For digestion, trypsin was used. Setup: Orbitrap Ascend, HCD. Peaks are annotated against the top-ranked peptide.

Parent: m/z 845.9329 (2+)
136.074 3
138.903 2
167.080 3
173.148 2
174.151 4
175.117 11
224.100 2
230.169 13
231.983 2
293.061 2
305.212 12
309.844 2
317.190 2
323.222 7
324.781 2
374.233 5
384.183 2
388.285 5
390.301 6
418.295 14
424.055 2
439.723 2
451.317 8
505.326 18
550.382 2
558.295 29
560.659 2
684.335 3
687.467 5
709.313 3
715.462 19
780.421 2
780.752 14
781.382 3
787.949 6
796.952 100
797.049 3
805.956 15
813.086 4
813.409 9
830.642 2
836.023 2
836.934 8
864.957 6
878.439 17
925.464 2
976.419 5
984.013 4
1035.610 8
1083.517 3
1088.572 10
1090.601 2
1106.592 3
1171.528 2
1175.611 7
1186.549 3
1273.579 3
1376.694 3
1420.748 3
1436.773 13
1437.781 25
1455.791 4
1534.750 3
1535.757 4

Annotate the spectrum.
175.117	y1 +R
317.190	y3 +AA
558.295	y6 +PGS
976.419	y10
1186.549	y12 +PL
1273.579	y13 +S
418.295	b1 +(+304.21)-L
505.326	b2 +S
715.462	b4 +PL
684.335	y8-H3PO4
781.382	y9-H3PO4
878.439	y10-H3PO4
439.723	y10-H3PO4++
1088.572	y12-H3PO4
1175.611	y13-H3PO4
1035.610	b8-H3PO4
390.301	a1
687.467	a4
796.952	p-H3PO4++
836.934	p-H2O++
384.183	internal PGSAA
305.212	intact tag

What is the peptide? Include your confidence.
(+304.21)-LSPLPPGS(+79.97)PGSAAR (99%)

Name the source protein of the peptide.
Zinc finger protein AEBP2 (AEBP2, Q6ZN18, Homo sapiens), residues 17 to 30.

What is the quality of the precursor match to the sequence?
Theoretical m/z = 845.9461, thus error = -15.6 ppm.